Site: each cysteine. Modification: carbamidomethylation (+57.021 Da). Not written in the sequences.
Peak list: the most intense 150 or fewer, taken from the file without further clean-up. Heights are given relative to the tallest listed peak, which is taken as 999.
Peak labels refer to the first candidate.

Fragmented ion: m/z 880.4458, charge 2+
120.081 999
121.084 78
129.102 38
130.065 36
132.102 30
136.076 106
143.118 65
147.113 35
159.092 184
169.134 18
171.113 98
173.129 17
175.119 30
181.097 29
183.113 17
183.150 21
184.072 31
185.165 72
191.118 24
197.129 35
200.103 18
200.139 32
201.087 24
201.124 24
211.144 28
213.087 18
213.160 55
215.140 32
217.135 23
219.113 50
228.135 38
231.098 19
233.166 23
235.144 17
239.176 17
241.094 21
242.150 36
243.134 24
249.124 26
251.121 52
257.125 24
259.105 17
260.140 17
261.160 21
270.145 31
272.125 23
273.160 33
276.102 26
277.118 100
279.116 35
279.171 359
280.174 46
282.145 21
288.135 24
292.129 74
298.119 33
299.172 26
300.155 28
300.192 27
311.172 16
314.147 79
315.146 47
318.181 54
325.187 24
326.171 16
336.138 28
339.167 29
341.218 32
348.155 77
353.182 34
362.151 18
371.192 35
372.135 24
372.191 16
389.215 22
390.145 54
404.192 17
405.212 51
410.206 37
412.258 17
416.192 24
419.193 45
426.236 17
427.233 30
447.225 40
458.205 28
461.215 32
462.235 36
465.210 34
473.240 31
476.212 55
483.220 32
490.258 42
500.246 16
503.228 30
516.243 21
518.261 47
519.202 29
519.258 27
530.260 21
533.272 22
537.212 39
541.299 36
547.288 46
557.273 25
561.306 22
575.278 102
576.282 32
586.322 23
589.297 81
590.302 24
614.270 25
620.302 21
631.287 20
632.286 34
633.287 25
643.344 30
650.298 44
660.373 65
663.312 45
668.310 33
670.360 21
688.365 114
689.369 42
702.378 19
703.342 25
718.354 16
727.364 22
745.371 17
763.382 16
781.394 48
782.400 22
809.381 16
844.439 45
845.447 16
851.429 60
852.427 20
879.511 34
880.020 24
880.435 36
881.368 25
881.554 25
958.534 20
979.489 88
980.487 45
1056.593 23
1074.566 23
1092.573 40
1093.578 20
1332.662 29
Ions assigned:
* 120.081 = imm F
* 279.171 = y2
* 688.365 = b7
* 136.076 = imm Y
* 575.278 = b6
* 277.118 = internal FE
* 171.113 = b2
* 979.489 = b9
* 121.084 = imm F isotope
* 348.155 = internal AFE
* 292.129 = internal YQ
* 143.118 = a2
* 660.373 = a7
* 851.429 = b8
* 318.181 = b3
* 251.121 = internal MF-CO
* 405.212 = internal IYQ
* 219.113 = internal AF
* 781.394 = y8
* 518.261 = b5
* 547.288 = a6
* 280.174 = y2 isotope
* 419.193 = internal AFEA
* 980.487 = b9 isotope
* 650.298 = y7-H2O
* 689.369 = b7 isotope
* 447.225 = b4
* 1092.573 = b10
* 228.135 = internal LGG
* 410.206 = y3
* 462.235 = internal GIYQ
* 880.435 = precursor++
* 242.150 = internal QL
* 371.192 = internal EAGI
* 279.116 = internal MF
* 668.310 = y7
* 576.282 = b6 isotope
* 132.102 = y1
* 1332.662 = b14-H2O
* 336.138 = internal GMF
* 276.102 = internal SGM
* 249.124 = internal FE-CO
* 299.172 = internal QLG
* 557.273 = b6-H2O
* 191.118 = internal AF-CO
* 201.087 = internal EA
* 1074.566 = b10-H2O
* 782.400 = y8 isotope
* 261.160 = y2-H2O
* 670.360 = b7-H2O
* 1093.578 = b10 isotope
* 852.427 = b8 isotope
* 259.105 = internal GGSG
* 372.191 = internal EAGI isotope
* 500.246 = b5-H2O
* 763.382 = y8-H2O
Rank 1: VAFEAGIYQLGGSGMFL [probable]
Formula: C82H122N18O23S | Calculated monoisotopic mass: 1758.8651 Da | Explained intensity: 57% | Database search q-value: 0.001 | Source protein: Ornithine carbamoyltransferase (argF, A0A857DND0) | Protein positions: 66-82 | Protein's organism: Dehalobacter restrictus | Neutral mass: 1758.877 Da | Termini: one end was not made by the enzyme | Stretches of unproven order: V1-A2, G11-G14

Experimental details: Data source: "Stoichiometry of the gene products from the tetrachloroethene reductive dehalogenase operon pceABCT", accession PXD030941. The biological source of the sample is Dehalobacter restrictus. The protease used was trypsin. Instrument and fragmentation method: Orbitrap Exploris 480, HCD.